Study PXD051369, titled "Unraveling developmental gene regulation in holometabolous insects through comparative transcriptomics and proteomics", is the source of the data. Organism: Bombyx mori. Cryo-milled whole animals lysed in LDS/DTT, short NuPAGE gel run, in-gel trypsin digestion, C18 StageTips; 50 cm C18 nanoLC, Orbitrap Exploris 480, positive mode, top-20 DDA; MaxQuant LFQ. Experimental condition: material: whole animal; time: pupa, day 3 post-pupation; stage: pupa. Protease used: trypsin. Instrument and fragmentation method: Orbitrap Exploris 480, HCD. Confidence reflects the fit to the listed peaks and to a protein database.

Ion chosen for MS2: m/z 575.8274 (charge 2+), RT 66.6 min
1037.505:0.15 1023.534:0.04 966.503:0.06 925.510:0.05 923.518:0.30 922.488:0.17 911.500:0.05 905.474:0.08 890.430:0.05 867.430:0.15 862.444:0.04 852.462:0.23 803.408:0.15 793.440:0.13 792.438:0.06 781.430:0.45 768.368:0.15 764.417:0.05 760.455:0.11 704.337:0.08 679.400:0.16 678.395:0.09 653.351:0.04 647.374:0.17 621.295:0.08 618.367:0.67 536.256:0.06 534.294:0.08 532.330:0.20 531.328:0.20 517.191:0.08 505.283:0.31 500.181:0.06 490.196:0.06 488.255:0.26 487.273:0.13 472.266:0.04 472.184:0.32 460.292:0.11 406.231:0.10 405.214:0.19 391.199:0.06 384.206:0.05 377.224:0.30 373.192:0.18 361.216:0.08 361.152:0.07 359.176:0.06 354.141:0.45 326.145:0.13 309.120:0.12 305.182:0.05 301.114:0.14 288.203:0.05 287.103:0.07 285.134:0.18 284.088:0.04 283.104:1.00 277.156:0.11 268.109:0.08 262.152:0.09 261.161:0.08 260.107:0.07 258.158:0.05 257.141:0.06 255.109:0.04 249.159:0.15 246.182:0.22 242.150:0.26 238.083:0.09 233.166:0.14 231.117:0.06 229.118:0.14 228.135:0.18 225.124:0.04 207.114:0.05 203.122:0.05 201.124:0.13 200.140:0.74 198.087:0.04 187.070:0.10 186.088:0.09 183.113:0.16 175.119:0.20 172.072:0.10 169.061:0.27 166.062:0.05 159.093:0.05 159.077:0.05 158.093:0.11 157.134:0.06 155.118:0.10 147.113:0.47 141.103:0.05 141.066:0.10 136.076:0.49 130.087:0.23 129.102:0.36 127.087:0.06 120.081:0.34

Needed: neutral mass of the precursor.
1149.640 Da, calculated as (m/z − 1.00728) × 2.

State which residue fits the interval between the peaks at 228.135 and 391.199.
The spacing comes out at 163.064. That corresponds to tyrosine (Y), residue mass 163.063.

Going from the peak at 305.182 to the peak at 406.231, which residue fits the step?
The gap amounts to 101.049; the matching residue is threonine (T) at residue mass 101.048.

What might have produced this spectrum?
NIYIIQTGTK (99%)

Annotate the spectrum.
129.102: y1-H2O
130.087: y1-NH3
136.076: immonium Y
147.113: y1
200.140: a2
228.135: b2
305.182: y3
373.192: b3-H2O
391.199: b3
406.231: y4
534.294: y5
647.374: y6
760.455: y7
923.518: y8
Probable co-eluting peptide: EGNAYLQMVK (2+, m/z 576.79): b2 187.070, y2 246.182, b3 301.114, y3 377.224, y4 505.283, y5 618.367, y6 781.430, y7 852.462, y9 1023.534